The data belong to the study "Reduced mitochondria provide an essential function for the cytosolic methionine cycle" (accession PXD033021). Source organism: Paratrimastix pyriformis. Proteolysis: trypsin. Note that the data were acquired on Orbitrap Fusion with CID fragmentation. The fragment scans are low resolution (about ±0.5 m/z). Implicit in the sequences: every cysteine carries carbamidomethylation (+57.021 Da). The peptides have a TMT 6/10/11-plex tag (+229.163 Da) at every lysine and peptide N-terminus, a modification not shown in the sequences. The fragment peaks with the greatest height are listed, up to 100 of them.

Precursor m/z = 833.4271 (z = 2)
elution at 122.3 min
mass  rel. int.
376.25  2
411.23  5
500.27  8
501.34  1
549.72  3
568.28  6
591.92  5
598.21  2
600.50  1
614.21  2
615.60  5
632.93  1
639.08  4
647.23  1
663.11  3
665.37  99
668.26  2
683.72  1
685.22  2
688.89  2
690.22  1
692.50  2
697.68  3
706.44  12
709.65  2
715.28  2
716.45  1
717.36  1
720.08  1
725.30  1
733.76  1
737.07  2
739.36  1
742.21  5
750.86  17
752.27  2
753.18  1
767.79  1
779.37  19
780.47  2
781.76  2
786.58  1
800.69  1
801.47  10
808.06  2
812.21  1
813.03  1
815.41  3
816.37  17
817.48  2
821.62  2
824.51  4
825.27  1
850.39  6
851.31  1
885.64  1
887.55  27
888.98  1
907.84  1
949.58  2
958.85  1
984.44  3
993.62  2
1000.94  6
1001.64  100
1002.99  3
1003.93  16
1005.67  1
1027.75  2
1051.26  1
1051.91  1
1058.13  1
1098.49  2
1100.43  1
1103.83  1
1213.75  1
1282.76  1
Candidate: GQSNTVANPPSFAF (highly likely, 90%)
Precursor mass error: +2.1 ppm
Organism: Paratrimastix pyriformis
Neutral mass: 1664.840 Da
Termini: one end was not made by the enzyme
What each peak is: 568.28 (y5), 665.37 (y6), 779.37 (y7), 780.47 (y7 13C), 816.37 (b6), 817.48 (b6 13C), 824.51 (precursor-H2O(2+)), 850.39 (y8), 851.31 (y8 13C), 887.55 (b7), 984.44 (b8-NH3), 1001.64 (b8), 1098.49 (b9)